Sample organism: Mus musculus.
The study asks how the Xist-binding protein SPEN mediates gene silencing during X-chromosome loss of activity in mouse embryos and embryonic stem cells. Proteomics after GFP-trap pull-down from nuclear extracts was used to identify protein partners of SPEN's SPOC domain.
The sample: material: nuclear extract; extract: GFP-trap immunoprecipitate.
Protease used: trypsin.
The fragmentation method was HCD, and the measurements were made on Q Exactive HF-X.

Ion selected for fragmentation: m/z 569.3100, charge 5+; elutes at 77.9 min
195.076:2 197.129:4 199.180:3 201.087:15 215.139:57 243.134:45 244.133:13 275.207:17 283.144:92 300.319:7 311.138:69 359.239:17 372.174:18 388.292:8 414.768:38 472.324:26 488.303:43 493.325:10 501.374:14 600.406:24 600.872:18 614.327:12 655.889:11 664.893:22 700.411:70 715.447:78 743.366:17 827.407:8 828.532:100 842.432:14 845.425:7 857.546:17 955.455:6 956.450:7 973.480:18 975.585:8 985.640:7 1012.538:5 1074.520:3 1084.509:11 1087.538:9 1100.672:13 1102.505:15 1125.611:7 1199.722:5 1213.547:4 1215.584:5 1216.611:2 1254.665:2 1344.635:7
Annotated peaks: 215.139 -> a2 | 243.134 -> b2 | 275.207 -> y2 | 372.174 -> b3 | 388.292 -> y3 | 493.325 -> y8 2+ | 501.374 -> y4 | 655.889 -> y11-H2O 2+ | 664.893 -> y11 2+ | 700.411 -> y12 2+ | 857.546 -> y7 | 985.640 -> y8 | 1087.538 -> b9 | 1100.672 -> y9 | 1199.722 -> y10 | 1344.635 -> b11
Proposed peptide: LEEMVTRLDQEVAEVDKNIELLKK
Confidence: 99%
Modified residues: none | Molecular formula: C123H212N32O42S | Calculated mass: 2841.5158 Da | Mass error: -0.8 ppm | Intensity explained: 32% | Bonds covered: 13 of 23